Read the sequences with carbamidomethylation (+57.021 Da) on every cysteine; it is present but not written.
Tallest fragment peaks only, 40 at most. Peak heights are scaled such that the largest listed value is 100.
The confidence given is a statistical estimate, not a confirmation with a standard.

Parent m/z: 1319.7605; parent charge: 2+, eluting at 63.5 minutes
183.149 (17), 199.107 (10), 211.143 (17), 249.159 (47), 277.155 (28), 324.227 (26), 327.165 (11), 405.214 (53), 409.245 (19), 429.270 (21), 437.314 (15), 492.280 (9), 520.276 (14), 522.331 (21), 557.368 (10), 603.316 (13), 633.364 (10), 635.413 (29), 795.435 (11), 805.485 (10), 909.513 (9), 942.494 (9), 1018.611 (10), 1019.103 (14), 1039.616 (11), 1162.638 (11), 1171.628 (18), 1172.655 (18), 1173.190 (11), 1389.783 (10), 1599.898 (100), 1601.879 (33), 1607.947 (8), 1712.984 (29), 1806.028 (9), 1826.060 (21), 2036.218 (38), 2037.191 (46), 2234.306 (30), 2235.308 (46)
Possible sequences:
#1 YIQPTPILLPINILEDFTKPLSL: 99%
Mods: none
Chemical formula: C127H204N26O34
Calculated mass: 2637.5033 Da
Error: +1.2 ppm
Share of listed intensity explained: 78%
Cleavages seen: 11 of 22
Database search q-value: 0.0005
From protein: ATP synthase subunit a, chloroplastic (atpI, Q3C1H1)
Residues: 164-186
Neutral mass: 2637.506 Da
Cleavage: one end was not made by the enzyme
What each peak is: 1599.898 is y14; 405.214 is b3; 249.159 is a2; 2235.308 is y20 13C; 2036.218 is y18; 2234.306 is y20; 635.413 is int(PTPILL); 1712.984 is y15; 277.155 is b2; 324.227 is int(PIL); 429.270 is y4; 1826.060 is y16; 522.331 is int(PTPIL); 409.245 is int(PTPI); 211.143 is int(PI); 183.149 is int(PI-CO); 437.314 is int(PILL); 603.316 is b5; 1173.190 is y21-NH3++; 1039.616 is b9; 327.165 is int(QPT); 795.435 is b7-H2O; 1162.638 is y10; 805.485 is y7; 199.107 is int(PT); 1389.783 is y12; 557.368 is y5; 1018.611 is y18++; 909.513 is b8-NH3

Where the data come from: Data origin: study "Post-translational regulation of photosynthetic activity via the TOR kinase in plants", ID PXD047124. Organism(s): Nicotiana benthamiana. Sample conditions: material: leaf; treatment: biotin labelling; time: 2 h; extract: streptavidin enrichment of biotinylated proteins. Protease: trypsin. Fragmentation was carried out by HCD, with Q Exactive as the instrument.